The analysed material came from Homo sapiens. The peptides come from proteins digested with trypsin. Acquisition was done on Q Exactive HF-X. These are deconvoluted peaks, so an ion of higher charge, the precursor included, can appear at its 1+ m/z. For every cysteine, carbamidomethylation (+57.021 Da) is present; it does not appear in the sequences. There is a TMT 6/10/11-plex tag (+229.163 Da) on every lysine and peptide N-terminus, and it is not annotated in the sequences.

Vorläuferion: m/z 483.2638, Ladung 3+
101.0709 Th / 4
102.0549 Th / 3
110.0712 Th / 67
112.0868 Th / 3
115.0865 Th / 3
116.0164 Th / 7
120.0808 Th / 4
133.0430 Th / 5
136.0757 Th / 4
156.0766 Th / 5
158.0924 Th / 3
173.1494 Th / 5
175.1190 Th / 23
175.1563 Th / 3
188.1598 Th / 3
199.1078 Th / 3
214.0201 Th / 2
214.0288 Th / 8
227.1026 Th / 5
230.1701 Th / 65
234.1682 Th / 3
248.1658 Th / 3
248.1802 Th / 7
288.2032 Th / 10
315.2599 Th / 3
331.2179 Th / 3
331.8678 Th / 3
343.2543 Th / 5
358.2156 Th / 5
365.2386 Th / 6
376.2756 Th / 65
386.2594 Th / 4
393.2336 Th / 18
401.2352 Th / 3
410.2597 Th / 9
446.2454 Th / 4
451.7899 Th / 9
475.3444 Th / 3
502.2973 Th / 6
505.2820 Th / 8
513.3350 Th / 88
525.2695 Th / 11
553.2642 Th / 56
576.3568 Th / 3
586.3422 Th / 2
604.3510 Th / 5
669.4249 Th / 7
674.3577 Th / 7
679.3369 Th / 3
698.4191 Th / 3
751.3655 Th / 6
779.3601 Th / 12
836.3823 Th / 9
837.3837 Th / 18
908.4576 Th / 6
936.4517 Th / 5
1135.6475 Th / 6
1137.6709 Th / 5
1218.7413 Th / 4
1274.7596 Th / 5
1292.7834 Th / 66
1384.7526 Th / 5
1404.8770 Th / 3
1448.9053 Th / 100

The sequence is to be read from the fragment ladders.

The uncharged mass of the precursor at m/z 483.2638 (3+) is 1446.770 Da.

The y-ion series, read from the C-terminus, with a start of 19.018 (water plus a proton):
y1 376.2756: +357.2578 = K(+229.16)
y2 513.3350: +137.0594 = H
y 669.4249: +156.0899 = possibly R, or G + V (order not shown)
From the last y ion to the whole peptide (MH+): 778.35 = a stretch of undetermined residues

Reading the b ions from the N-terminus, with a proton (1.007) as the start:
b1 393.2336: +392.2263 = Y with the terminal +229.16
b2 553.2642: +160.0306 = C(+57.02)
b4 779.3601: +226.0959 = possibly E + P (order not shown)
b5 836.3823: +57.0222 = G
Last b -> MH+ - H2O (whole peptide): 593.38 = a stretch of undetermined residues

The complement of y 513.3350 lies 99.07 from b 836.3823: V

That gives YC[gap 226.0959]GVHK; these steps do not settle the rest.

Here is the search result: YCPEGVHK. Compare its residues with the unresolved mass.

226.0959 Da is PE, whose residues add up to 226.095.
The whole peptide comes to 1446.770 Da, against 1446.770 measured.

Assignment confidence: 99%
Labelled peaks:
  513.3350 y2
  110.0712 imm H
  230.1701 cleaved tag
  376.2756 y1
  553.2642 b2
  393.2336 b1
  779.3601 b4
  525.2695 a2
  836.3823 b5
  669.4249 y4
  751.3655 a4
  365.2386 a1
  133.0430 imm C(cam)
  227.1026 int PE
  136.0757 imm Y
  199.1078 int PE-CO
  102.0549 imm E